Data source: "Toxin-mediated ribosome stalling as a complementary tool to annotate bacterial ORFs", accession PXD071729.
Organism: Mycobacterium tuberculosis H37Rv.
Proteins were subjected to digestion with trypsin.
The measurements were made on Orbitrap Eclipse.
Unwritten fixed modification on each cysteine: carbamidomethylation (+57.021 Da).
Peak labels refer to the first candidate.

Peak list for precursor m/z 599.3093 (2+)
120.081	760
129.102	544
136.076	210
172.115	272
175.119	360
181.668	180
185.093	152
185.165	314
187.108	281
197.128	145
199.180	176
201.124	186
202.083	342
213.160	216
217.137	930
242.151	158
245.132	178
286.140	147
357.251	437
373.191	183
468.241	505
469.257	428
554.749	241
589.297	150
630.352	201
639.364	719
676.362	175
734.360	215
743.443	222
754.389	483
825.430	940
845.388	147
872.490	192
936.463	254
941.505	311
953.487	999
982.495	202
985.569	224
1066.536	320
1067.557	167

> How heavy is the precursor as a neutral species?
1196.604 Da, where the mass equals 2 times (m/z − 1.00728).

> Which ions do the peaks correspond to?
F immonium: 120.081
y1: 175.119
a2: 217.137
internal LQ: 242.151
b2: 245.132
internal DGI: 286.140
b3: 373.191
y8-H2O(2+): 468.241
y3: 469.257
y5: 639.364
y6: 754.389
y7: 825.430
y8-NH3: 936.463
y8: 953.487

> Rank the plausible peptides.
MLQADGIFFR - 99%

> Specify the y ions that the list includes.
y1, y3, y5, y6, y7 and y8.